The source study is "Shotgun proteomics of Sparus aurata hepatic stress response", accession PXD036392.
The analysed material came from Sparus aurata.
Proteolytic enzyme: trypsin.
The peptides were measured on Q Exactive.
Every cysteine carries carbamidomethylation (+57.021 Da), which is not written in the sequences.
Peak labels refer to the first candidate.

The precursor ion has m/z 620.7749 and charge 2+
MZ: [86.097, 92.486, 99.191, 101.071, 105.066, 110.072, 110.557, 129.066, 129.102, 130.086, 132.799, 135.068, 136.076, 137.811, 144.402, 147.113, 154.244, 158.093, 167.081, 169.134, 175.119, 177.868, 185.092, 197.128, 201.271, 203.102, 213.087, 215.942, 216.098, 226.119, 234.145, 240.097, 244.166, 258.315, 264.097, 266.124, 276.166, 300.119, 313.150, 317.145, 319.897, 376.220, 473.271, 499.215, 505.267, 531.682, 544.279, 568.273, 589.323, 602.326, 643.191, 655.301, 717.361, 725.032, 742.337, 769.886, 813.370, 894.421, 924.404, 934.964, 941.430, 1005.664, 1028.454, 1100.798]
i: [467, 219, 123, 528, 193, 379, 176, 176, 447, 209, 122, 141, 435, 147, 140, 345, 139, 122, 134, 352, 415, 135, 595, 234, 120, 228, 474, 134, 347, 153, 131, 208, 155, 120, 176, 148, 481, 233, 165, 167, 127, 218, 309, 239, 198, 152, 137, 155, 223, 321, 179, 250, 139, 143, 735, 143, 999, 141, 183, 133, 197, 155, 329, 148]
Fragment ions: 175.12 is y1, 276.17 is y2, 568.27 is y4, 655.30 is y5, 742.34 is y6, 813.37 is y7, 941.43 is y8, 1028.45 is y9, 213.09 is b2, 300.12 is b3, 499.22 is b5, 158.09 is y1-NH3, 924.40 is y8-NH3, 185.09 is a2, 313.15 is internal PSQ, 101.07 is immonium Q, 136.08 is immonium Y
Best candidate: DPSQASSYETR
Probability: 99%
Other possibilities: n/a
Molecular formula: C50H77N15O22
Calculated mass: 1239.5368 Da
Backbone bonds with an ion: 8 of 10
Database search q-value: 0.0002
Protein match: Phosphoribosylformylglycinamidine synthase (PFAS, A0A671VX58)
Precursor neutral mass: 1239.535 Da